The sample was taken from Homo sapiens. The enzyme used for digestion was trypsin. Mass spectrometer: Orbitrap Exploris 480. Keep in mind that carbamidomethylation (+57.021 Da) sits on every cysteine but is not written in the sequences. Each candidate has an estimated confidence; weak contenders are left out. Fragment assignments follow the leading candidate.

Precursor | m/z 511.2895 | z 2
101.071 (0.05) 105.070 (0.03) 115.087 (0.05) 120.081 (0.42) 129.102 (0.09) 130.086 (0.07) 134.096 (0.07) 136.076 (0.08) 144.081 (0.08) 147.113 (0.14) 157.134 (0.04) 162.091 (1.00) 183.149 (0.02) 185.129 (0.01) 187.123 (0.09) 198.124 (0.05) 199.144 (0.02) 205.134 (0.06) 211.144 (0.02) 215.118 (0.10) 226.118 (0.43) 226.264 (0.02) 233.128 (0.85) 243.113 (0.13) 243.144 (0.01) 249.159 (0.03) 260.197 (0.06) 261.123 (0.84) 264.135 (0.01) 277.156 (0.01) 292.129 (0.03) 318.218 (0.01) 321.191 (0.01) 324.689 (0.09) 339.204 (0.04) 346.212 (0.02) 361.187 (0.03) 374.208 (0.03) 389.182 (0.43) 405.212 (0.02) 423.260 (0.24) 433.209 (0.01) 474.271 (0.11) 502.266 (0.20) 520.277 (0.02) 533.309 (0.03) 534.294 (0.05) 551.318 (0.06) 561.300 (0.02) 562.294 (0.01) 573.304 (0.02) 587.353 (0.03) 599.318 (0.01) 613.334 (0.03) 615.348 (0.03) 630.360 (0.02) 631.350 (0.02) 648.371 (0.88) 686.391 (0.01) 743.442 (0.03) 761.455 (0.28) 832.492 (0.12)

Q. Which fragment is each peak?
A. y1 +K = 147.113 | y2 +L = 260.197 | y3 +Y = 423.260 | y4 +Q = 551.318 | y5 +P = 648.371 | y5++ = 324.689 | y6 +L = 761.455 | y7 +A = 832.492 | b2 +(ac)-FA = 261.123 | b3 +L = 374.208 | b5 +PQ = 599.318 | y1-H2O = 129.102 | y1-NH3 = 130.086 | y4-H2O = 533.309 | y4-NH3 = 534.294 | y5-NH3 = 631.350 | b2-H2O = 243.113 | a1 = 162.091 | a2 = 233.128 | a3 = 346.212 | int AL-CO = 157.134 | int LP-CO = 183.149 | int AL = 185.129 | int PQ-CO = 198.124 | int LP = 211.144 | int PQ = 226.118 | int YL-CO = 249.159 | int QY-CO = 264.135 | int YL = 277.156 | int QY = 292.129 | int LPQ = 339.204 | int PQY = 389.182 | int QYL = 405.212 | int LPQY = 502.266 | immonium Q = 101.071 | immonium F = 120.081 | immonium Y = 136.076

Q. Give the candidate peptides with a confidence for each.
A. (ac)-FALPQYLK (confidence 0.85)

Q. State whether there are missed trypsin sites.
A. None.

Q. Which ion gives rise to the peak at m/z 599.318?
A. m/z 599.318 represents b5, namely the first 5 residues (FALPQ), charge 1+.

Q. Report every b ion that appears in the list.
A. b2, b3 and b5.